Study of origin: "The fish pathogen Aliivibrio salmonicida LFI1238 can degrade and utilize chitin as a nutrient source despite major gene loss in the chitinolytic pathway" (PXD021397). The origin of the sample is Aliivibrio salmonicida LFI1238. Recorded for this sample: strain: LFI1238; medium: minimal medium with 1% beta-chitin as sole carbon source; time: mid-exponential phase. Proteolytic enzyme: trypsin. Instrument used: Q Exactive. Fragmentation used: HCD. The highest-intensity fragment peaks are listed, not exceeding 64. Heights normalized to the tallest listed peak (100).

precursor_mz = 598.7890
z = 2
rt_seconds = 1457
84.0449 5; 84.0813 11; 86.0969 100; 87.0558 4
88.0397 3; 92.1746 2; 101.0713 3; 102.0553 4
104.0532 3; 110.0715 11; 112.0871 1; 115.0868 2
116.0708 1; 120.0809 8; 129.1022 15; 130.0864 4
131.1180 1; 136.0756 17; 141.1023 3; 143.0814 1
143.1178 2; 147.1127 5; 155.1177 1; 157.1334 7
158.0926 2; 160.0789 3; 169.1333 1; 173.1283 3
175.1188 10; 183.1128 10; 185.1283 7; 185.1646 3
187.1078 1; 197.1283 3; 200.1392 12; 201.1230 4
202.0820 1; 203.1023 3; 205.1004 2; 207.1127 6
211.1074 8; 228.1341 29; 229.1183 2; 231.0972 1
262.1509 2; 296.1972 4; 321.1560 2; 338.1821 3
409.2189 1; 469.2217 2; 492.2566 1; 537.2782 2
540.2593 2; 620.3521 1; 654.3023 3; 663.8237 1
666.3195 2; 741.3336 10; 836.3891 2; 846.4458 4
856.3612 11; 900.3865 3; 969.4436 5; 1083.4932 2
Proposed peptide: INIDSNAMYR, probability 0.99
PTMs: none; Theoretical neutral mass: 1195.5656 Da; Mass error: -1.8 ppm; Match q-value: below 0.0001; From protein: Succinate--CoA ligase [ADP-forming] subunit beta (sucC, B6EHV6); Residues: 216-225; Stretches of unproven order: none
Annotation: 86.0969 (imm(L/I)) | 228.1341 (b(2)) | 136.0756 (imm(Y)) | 200.1392 (a(2)) | 856.3612 (y(7)) | 175.1188 (y(1)) | 741.3336 (y(6)) | 211.1074 (b(2)-17) | 969.4436 (y(8)) | 87.0558 (imm(N)) | 201.1230 (internal ID-28) | 338.1821 (y(2)) | 104.0532 (imm(M)) | 654.3023 (y(5)) | 88.0397 (imm(D)) | 540.2593 (y(4)) | 1083.4932 (y(9)) | 229.1183 (internal ID) | 158.0926 (y(1)-17) | 469.2217 (y(3)) | 321.1560 (y(2)-17) | 202.0820 (internal SN) | 112.0871 (imm(R-17))